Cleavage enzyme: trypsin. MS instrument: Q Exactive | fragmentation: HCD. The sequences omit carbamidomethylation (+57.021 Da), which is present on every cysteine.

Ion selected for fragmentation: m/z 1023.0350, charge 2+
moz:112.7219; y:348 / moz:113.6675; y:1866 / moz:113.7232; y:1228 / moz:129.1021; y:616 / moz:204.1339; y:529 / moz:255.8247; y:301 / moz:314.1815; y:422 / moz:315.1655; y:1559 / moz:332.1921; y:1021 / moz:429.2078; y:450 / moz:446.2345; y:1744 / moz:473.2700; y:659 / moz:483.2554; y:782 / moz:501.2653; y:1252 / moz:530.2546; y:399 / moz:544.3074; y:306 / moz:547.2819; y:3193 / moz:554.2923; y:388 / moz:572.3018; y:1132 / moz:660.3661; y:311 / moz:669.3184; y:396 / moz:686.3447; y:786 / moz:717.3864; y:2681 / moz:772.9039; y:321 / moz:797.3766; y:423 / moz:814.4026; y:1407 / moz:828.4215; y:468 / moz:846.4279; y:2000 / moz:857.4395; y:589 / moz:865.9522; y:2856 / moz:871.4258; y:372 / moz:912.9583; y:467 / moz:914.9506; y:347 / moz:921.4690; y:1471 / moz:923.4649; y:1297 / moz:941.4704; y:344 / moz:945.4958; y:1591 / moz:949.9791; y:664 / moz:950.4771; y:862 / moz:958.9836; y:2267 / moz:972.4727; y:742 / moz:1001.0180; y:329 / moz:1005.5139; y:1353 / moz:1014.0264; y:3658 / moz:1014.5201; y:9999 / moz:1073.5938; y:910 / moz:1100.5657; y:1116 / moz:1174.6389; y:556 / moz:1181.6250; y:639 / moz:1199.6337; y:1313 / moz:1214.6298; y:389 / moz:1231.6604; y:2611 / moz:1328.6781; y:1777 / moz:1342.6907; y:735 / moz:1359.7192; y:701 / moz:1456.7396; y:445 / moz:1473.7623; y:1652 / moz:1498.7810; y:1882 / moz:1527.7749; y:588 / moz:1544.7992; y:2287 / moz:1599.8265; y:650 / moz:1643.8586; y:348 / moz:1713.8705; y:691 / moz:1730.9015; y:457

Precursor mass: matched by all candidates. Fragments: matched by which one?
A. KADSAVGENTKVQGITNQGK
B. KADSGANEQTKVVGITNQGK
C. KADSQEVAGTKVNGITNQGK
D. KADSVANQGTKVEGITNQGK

KADSVANQGTKVEGITNQGK, labeled D. Count the b and y ions that match: 21 for A, 20 for B, 21 for C and 36 for D.

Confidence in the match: confident, 99%
Fragment annotation:
129.1021,y1-H2O
204.1339,y2
314.1815,y3-H2O
315.1655,b3
332.1921,y3
429.2078,y4-NH3
446.2345,y4
473.2700,a5
483.2554,b5-H2O
501.2653,b5
530.2546,y5-NH3
544.3074,a6
547.2819,y5
554.2923,b6-H2O
572.3018,b6
660.3661,y6
669.3184,b7-NH3
686.3447,b7
717.3864,y7
772.9039,y15++
797.3766,b8-NH3
814.4026,b8
828.4215,y8-H2O
846.4279,y8
857.4395,b17++
865.9522,y17++
871.4258,b9
912.9583,b18-NH3++
914.9506,y18-NH3++
921.4690,b18++
923.4649,y18++
941.4704,b19-NH3++
945.4958,y9
949.9791,b19++
950.4771,y19-NH3++
958.9836,y19++
972.4727,b10
1014.0264,parent-H2O++
1014.5201,parent-NH3++
1073.5938,y10
1100.5657,b11
1174.6389,y11
1181.6250,b12-H2O
1199.6337,b12
1214.6298,y12-NH3
1231.6604,y12
1328.6781,b13
1342.6907,y13-NH3
1359.7192,y13
1456.7396,y14-NH3
1473.7623,y14
1498.7810,b15
1527.7749,y15-NH3
1544.7992,y15
1599.8265,b16
1643.8586,y16
1713.8705,b17
1730.9015,y17